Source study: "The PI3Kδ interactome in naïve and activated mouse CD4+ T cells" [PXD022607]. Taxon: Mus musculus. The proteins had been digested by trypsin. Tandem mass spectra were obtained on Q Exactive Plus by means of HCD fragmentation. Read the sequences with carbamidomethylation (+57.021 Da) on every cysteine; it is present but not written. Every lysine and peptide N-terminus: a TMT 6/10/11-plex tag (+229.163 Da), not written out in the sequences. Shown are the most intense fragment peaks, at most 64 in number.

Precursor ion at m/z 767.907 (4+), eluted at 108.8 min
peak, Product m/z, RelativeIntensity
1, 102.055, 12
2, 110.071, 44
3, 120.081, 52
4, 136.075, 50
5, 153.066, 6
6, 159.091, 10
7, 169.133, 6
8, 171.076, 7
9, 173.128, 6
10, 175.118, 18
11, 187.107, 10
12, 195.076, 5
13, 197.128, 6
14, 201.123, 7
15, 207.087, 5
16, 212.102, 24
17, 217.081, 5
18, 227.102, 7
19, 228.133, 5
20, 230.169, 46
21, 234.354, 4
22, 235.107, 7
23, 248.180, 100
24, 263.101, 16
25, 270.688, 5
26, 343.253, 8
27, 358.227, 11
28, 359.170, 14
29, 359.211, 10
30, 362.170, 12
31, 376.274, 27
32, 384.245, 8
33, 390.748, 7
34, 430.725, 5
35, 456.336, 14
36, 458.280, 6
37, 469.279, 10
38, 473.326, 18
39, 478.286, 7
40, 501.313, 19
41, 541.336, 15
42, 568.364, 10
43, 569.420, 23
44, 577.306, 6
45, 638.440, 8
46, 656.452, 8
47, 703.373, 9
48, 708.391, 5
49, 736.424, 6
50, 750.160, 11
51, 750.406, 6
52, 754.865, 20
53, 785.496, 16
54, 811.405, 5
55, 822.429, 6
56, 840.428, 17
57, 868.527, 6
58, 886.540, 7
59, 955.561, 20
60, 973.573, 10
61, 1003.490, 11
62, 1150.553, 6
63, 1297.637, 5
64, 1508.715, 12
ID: LILSETSIFDVLPNFFYHSN[Deamidated]QVVR (prob. 95%)
Elemental formula: C141[13C]4H219N32[15N]O40 | Intensity explained: 61% | Cleavages seen: 16 of 23 | Observed mass: 3067.599 Da | Stretches of unproven order: I8-V11, P13-N14, S19-N20, Q21-V23
Ion assignments: {"175.118": "y_1", "501.313": "y_4", "703.373": "y_6", "840.428": "y_7", "1003.490": "y_8", "1150.553": "y_9", "1297.637": "y_10", "1508.715": "y_12", "754.865": "y_12^2", "811.405": "y_13^2", "343.253": "b_1", "456.336": "b_2", "569.420": "b_3", "656.452": "b_4", "785.496": "b_5", "886.540": "b_6", "973.573": "b_7", "638.440": "b_4-H2O", "868.527": "b_6-H2O", "955.561": "b_7-H2O", "173.128": "LS-CO internal", "201.123": "LS internal", "212.102": "PN internal", "217.081": "SE internal", "228.133": "QV internal", "235.107": "FD-CO internal", "263.101": "FD internal", "359.170": "PNF internal", "362.170": "FDV internal", "102.055": "immonium E", "110.071": "immonium H", "120.081": "immonium F", "136.075": "immonium Y", "230.169": "tag ion"}